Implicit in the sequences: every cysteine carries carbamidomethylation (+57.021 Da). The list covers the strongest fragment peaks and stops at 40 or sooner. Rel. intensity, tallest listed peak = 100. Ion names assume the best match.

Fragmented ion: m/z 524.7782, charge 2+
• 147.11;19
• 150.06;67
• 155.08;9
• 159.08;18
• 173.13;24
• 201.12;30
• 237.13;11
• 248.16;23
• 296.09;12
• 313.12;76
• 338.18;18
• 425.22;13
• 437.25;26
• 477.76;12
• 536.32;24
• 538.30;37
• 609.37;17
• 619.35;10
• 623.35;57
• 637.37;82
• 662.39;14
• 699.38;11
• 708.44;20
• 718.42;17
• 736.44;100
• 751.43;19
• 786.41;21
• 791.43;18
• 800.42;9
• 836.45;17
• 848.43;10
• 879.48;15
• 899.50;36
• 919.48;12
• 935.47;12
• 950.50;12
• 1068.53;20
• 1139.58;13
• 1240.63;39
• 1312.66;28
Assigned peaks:
y1 +M 150.06
y2 +Y 313.12
y7 848.43
y8 +S 935.47
b2 +LS 201.12
b5 +SLH 538.30
b6 +V 637.37
b7 +V 736.44
b8 +Y 899.50
b6-18 619.35
b7-18 718.42
a2 173.13
a6 609.37
a7 708.44
int(HV) 237.13
int(SLH) 338.18
int(SSLH) 425.22
int(SLHV) 437.25
Peptide matches:
1) LSSLHVVYM (prob. 98%)
Mods: none | Formula: C48H77N11O13S | Precursor mass error: -0.4 ppm | Intensity explained: 59% | Bond coverage: 6 of 8 | From protein: Vitellogenin (NEMVEDRAFT_v1g205229, A7S177) | Protein positions: 1427-1435 | Organism: Nematostella vectensis | Measured neutral mass: 1047.542 Da | Residues the ladder does not order: S3-H5

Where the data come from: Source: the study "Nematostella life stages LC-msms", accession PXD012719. Organism(s): Nematostella vectensis. Proteolysis: trypsin. The spectra were recorded on Q Exactive. Multiply charged fragments may be listed at their singly charged m/z, since the data were charge-deconvoluted.